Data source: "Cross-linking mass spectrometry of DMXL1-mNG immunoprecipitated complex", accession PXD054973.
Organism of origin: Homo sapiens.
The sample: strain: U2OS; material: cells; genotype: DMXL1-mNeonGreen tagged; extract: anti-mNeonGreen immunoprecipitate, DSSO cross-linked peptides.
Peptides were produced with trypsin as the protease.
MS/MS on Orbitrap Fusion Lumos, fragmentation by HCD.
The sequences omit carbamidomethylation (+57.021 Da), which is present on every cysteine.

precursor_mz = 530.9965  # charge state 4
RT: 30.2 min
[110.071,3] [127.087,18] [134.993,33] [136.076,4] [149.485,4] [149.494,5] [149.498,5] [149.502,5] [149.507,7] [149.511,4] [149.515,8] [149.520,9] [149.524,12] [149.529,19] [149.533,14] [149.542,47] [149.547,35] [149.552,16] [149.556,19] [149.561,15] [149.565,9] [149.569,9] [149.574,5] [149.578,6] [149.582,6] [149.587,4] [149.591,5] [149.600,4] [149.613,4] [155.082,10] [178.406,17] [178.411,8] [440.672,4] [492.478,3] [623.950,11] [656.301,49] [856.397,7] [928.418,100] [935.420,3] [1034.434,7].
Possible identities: no reliable match
Precursor neutral mass: 2119.957 Da